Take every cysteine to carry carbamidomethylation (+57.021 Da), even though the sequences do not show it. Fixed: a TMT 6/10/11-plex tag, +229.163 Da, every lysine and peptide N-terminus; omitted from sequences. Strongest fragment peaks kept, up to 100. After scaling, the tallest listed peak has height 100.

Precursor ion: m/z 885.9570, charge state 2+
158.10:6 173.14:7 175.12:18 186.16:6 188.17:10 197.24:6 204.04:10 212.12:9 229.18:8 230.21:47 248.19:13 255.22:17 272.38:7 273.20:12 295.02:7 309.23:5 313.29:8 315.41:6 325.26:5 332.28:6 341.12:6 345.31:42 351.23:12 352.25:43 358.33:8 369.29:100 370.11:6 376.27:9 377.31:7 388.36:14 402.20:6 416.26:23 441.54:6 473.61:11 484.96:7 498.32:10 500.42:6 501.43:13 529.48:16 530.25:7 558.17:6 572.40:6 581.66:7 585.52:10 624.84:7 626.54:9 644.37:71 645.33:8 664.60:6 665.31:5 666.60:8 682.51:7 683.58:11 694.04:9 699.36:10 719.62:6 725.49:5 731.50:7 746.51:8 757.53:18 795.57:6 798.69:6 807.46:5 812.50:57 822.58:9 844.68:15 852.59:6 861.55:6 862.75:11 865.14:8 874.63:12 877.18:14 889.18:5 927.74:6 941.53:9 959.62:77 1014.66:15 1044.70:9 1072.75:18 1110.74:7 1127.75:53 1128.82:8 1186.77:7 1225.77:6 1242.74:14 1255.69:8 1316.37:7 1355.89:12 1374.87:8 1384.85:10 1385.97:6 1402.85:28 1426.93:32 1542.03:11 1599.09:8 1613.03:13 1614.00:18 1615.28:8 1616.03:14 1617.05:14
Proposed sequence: DALDLSDINSEPPR
Confidence in the match: 0.99
Modifications: only the fixed ones; Molecular formula: C72[13C]4H124N19[15N]O28; Calculated mass: 1769.8998 Da; Precursor mass error: -0.2 ppm; Backbone bonds with an ion: 13 of 13; Measured neutral mass: 1769.899 Da; Residues whose order the peaks leave open: none
Assignments: 175.12 is y1, 255.22 is y2-NH3, 272.38 is y2, 345.31 is b1, 352.25 is y3-NH3, 369.29 is y3, 370.11 is y3 iso1, 388.36 is a2, 416.26 is b2, 498.32 is y4, 501.43 is a3, 529.48 is b3, 585.52 is y5, 626.54 is b4-H2O, 644.37 is b4, 645.33 is b4 iso1, 682.51 is y6-NH3, 699.36 is y6, 757.53 is b5, 795.57 is y7-NH3, 812.50 is y7, 844.68 is b6, 877.18 is precursor-H2O(2+), 941.53 is b7-H2O, 959.62 is b7, 1014.66 is y9, 1044.70 is a8, 1072.75 is b8, 1110.74 is y10-NH3, 1127.75 is y10, 1128.82 is y10 iso1, 1186.77 is b9, 1225.77 is y11-NH3, 1242.74 is y11, 1255.69 is b10-H2O, 1355.89 is y12, 1374.87 is a11, 1384.85 is b11-H2O, 1385.97 is b11-H2O iso1, 1402.85 is b11, 1426.93 is y13

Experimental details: Sample organism: Homo sapiens. Enzyme used for proteolysis: trypsin. Mass spectrometer: Orbitrap Fusion. Fragmentation method: HCD. Fragment masses are of low resolution, good to about 0.5 m/z.